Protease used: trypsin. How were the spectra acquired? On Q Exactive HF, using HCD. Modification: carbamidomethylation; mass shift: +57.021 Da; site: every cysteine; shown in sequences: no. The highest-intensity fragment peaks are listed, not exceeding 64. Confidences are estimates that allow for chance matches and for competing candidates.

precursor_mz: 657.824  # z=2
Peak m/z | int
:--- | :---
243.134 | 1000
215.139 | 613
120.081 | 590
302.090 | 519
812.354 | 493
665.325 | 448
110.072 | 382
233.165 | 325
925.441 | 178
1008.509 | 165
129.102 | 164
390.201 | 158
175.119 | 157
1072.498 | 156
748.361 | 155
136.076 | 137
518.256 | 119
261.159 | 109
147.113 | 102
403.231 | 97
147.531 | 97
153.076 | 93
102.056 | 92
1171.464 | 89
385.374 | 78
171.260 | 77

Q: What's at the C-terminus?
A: R (arginine).

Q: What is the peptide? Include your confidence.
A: LEFLM[+15.9949]FDLDR, probability 99%

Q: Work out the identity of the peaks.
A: 102.056 E immonium; 120.081 F immonium; 175.119 y1; 215.139 a2; 233.165 int(FL-CO); 243.134 b2; 261.159 int(FL); 390.201 b3; 403.231 y3; 518.256 y4; 665.325 y5; 748.361 y6-CH4SO; 812.354 y6; 925.441 y7; 1008.509 y8-CH4SO; 1072.498 y8